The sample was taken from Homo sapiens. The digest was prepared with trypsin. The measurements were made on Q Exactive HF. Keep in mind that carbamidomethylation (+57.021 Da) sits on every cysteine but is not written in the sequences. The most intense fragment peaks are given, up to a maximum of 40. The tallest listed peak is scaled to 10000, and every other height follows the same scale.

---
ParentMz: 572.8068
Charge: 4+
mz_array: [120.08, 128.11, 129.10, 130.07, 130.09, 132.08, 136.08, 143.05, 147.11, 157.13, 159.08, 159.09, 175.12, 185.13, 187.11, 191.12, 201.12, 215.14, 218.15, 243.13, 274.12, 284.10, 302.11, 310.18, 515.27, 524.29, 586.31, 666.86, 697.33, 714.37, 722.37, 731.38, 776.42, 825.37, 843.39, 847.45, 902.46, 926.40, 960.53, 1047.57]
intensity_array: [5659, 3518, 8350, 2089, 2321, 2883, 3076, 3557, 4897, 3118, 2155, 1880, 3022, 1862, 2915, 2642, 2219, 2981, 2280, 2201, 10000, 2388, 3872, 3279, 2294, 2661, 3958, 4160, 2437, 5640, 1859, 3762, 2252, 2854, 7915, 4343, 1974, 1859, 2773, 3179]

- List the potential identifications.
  {"AKLDSAQLEGDLSLADKDVTAK": 0.98}

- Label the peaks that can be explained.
  129.10	y1-18
714.37	b7
147.11	y1
847.45	y8
666.86	y13^2+
731.38	y14^2+
1047.57	y10
960.53	y9
524.29	y10^2+
130.09	y1-17
218.15	y2
776.42	y7
201.12	y2-17
722.37	y14-18^2+

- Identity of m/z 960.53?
  The ion y9 gives the peak at m/z 960.53; it corresponds to the last 9 residues (LADKDVTAK), charge 1+.

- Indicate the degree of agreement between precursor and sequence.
  The calculated m/z comes out at 572.8050, for an error of +3.2 ppm.